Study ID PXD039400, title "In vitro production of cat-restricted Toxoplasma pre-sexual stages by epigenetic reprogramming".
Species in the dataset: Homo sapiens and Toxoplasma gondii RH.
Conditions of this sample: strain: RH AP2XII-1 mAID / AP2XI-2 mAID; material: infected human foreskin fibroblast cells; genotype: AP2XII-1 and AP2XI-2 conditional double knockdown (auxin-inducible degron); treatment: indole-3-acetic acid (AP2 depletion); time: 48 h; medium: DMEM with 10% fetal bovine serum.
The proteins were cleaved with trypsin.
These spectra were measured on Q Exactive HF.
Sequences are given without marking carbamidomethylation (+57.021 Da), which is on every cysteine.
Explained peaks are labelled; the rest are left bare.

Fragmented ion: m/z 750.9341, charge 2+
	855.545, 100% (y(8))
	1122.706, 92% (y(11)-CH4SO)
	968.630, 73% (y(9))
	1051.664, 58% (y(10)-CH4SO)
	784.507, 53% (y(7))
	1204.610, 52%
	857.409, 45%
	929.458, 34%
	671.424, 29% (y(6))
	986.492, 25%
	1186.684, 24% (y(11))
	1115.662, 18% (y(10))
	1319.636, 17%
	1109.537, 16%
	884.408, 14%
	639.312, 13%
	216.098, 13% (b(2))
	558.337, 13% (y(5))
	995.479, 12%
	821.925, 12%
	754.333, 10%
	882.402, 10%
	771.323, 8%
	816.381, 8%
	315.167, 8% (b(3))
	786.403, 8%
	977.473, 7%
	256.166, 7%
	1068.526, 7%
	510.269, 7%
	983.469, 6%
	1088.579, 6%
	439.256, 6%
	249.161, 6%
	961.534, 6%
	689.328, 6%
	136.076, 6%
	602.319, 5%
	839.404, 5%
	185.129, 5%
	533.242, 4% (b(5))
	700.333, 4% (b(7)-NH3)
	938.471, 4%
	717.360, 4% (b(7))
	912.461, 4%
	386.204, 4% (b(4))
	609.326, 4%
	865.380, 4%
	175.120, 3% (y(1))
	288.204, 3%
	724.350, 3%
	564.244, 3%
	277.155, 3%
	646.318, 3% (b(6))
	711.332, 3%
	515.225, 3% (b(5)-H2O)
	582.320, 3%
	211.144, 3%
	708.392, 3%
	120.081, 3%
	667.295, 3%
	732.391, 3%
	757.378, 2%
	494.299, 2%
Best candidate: TNVAM[Oxidation]LAILNVIGR
Estimated confidence: near certain
Not ruled out: nothing close
PTMs: oxidation on M5 | Molecular formula: C65H117N19O19S | Error: +2.8 ppm | Share of listed intensity explained: 55% | Bonds covered: 9 of 13 | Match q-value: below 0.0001 | Organism: Toxoplasma gondii | Order taken from the database: T1-N2, N10-G13